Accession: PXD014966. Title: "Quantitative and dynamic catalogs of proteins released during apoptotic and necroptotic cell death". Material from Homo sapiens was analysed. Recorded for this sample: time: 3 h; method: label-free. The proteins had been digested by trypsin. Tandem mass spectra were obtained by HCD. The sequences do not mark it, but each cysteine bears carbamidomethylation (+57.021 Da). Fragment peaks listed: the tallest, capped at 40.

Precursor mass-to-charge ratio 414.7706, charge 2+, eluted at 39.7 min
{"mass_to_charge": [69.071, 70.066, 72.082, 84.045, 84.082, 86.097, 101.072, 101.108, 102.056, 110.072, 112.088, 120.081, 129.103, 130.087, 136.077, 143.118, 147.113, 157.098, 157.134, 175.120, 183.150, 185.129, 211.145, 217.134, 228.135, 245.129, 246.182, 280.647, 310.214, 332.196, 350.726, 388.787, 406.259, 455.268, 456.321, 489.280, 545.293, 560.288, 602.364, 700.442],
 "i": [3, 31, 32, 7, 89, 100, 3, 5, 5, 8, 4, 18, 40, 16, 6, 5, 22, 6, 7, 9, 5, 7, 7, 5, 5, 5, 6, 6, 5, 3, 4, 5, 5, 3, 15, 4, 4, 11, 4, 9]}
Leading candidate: KPFPLVK
Reliability: 0.90
Modifications: none
Elemental formula: C42H69N9O8
Precursor error: -0.3 ppm
Matched intensity: 79%
Backbone bonds with an ion: 4 of 6
Protein: Tyrosine-protein kinase BAZ1B (BAZ1B, Q9UIG0)
Protein positions: 8-14
Species: Homo sapiens
Precursor neutral mass: 827.527 Da
Peak assignments:
imm. L/I	86.097
imm. K-NH3	84.082
y(1)-H2O	129.103
imm. V	72.082
imm. P	70.066
y(1)	147.113
imm. F	120.081
y(1)-NH3	130.087
y(4)	456.321
y(6)	700.442
int PL	211.145
y(2)	246.182
int PF	245.129
int PLV	310.214
precursor-NH3++	406.259
a(1)	101.108
int PF-CO	217.134
int PL-CO	183.150
y(6)++	350.726
int PFPL	455.268